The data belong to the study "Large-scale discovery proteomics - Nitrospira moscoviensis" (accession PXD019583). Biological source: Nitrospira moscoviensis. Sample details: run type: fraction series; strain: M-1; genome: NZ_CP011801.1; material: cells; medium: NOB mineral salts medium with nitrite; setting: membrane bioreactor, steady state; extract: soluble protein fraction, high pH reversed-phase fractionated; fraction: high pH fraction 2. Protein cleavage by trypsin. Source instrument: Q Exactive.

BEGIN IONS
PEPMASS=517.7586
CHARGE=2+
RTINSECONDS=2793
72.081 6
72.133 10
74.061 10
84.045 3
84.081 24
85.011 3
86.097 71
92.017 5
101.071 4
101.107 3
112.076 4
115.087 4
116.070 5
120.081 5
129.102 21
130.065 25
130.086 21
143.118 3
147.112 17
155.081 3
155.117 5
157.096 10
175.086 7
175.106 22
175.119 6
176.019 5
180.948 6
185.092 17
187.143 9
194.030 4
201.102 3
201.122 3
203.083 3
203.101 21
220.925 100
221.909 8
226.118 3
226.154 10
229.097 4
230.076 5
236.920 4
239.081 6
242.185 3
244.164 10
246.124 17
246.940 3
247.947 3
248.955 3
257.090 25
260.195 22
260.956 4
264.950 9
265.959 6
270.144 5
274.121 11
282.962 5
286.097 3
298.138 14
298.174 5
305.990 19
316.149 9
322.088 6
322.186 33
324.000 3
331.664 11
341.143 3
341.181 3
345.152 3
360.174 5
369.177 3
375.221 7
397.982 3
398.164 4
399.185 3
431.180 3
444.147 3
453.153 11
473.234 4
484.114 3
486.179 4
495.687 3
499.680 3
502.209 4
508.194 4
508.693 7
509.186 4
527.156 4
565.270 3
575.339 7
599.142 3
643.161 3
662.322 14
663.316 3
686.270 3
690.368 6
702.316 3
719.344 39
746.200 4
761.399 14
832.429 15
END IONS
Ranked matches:
- TTIGPQDFR, 0.90
Mods: none | Chemical formula: C45H71N13O15 | Precursor error: -16.0 ppm | Explained intensity: 31% | Backbone bonds with an ion: 6 of 8 | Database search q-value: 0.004 | Protein match: Putative Nitrite oxidoreductase, membrane subunit (NITMOv2_3624, A0A0K2GGE5) | Location: 112-120 | Protein's organism: Nitrospira moscoviensis | Measured neutral mass: 1033.503 Da | Peptide ends: one end was not made by the enzyme | Order not fixed by the main ion series: Q6-D7
Peaks accounted for: 86.097 is immonium L/I, 719.344 is y(6)+, 322.186 is y(2)+, 175.106 is a(2)+, 203.101 is b(2)+, 185.092 is b(2)-H2O+, 832.429 is y(7)+, 662.322 is y(5)+, 331.664 is y(5)++, 74.061 is a(1)+, 175.119 is y(1)+, 360.174 is y(6)++, 120.081 is immonium F, 298.174 is b(3)-H2O+, 101.071 is immonium Q, 398.164 is internal-GPQD, 565.270 is y(4)+, 341.143 is internal-PQD, 84.045 is immonium Q-NH3, 702.316 is y(6)-NH3+